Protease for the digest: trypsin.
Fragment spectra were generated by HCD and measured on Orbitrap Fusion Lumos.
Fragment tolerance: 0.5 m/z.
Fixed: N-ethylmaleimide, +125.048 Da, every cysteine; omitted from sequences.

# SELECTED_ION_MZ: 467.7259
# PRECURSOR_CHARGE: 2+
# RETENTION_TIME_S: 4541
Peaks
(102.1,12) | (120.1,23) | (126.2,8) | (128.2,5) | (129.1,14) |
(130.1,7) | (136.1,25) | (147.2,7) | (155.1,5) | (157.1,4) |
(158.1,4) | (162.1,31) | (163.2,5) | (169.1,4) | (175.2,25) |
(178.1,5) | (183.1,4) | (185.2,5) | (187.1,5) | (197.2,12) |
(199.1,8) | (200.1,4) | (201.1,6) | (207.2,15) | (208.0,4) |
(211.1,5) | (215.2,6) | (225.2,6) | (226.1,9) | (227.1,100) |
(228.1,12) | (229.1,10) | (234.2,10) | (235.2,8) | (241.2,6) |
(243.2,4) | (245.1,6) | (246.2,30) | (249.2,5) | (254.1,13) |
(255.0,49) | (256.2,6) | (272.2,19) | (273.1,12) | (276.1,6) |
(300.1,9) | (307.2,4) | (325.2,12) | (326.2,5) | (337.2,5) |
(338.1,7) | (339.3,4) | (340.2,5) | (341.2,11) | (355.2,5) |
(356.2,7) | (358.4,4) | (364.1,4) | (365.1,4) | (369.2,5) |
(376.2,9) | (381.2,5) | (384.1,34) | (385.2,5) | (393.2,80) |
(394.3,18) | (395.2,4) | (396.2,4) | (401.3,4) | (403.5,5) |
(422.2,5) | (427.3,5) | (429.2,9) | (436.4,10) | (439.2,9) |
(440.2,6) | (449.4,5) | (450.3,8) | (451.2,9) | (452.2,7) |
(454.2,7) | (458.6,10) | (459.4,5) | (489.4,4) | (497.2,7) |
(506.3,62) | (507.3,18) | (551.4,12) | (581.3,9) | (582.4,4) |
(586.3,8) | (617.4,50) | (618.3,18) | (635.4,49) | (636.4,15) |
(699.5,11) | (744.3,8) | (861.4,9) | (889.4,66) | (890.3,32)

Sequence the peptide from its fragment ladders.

The precursor, m/z 467.7259 with charge state 2+, has neutral mass 933.437 Da.

y ions, from the C-terminus, starting at water plus a proton (19.018):
y1 175.2: +156.2 = R
y2 246.2: +71.0 = A
y3 393.2: +147.0 = F
y4 506.3: +113.1 = L/I
y5 635.4: +129.1 = E
From the end of the y ladder to the whole peptide (MH+): 299.0 = tentatively A + C(+125.05), or L/I + W, order unknown

b-ion ladder, read starting at the N-terminus, from a single proton (1.007):
b2 300.1: +299.1 = tentatively A + C(+125.05), or L/I + W, order unknown
b3 429.2: +129.1 = E

Together the steps give [299.1]ELFAR, with each open stretch written as its mass. I and L are not distinguished.

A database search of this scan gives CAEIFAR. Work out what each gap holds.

299.1: C[+125.0477]A, 299.094 by calculation
Calculated mass 933.438 Da; observed 933.437 Da.

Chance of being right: 0.98
Peak labels:
120.1  imm F
157.1  y1-H2O
175.2  y1
201.1  a1
246.2  y2
272.2  a2
300.1  b2
376.2  y3-NH3
393.2  y3
394.3  y3 isotope
429.2  b3
506.3  y4
507.3  y4 isotope
635.4  y5
636.4  y5 isotope